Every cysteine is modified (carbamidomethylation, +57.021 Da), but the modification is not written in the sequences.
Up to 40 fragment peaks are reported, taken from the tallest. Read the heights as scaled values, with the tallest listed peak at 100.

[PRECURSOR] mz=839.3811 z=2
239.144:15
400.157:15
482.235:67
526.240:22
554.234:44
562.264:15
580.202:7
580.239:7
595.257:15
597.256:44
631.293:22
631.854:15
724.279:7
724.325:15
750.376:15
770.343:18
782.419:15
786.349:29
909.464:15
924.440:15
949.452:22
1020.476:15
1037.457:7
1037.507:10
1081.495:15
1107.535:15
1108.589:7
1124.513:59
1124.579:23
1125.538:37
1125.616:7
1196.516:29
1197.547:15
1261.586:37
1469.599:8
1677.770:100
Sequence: (pyro)-QGTFHSQQAIDYGSR (fairly confident, 90%)
PTMs: cyclisation to pyroglutamate on the N-terminus; Monoisotopic mass: 1676.7543 Da; Mass error: -4.0 ppm; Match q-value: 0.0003; Precursor neutral mass: 1676.748 Da
Fragment annotation:
239.144:15 unknown
400.157:15 b4-NH3
482.235:67 y4
526.240:22 a5
554.234:44 b5
562.264:15 unknown
580.202:7 unknown
580.239:7 y5-NH3
595.257:15 unknown
597.256:44 y5
631.293:22 y11(2+)
631.854:15 unknown
724.279:7 unknown
724.325:15 unknown
750.376:15 unknown
770.343:18 unknown
782.419:15 unknown
786.349:29 unknown
909.464:15 unknown
924.440:15 unknown
949.452:22 unknown
1020.476:15 y9-NH3
1037.457:7 unknown
1037.507:10 y9
1081.495:15 b10
1107.535:15 unknown
1108.589:7 unknown
1124.513:59 y10
1124.579:23 unknown
1125.538:37 unknown
1125.616:7 unknown
1196.516:29 b11
1197.547:15 unknown
1261.586:37 y11
1469.599:8 unknown
1677.770:100 unknown

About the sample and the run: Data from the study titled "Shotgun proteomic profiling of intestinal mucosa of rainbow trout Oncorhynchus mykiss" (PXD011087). Species of origin: Oncorhynchus mykiss. Conditions of this sample: material: posterior intestinal mucosa; treatment: mock exposure (sterile tryptic soya broth); time: 3 days post exposure; extract: FASP tryptic digest. Protease used: trypsin. The data come from TripleTOF 5600.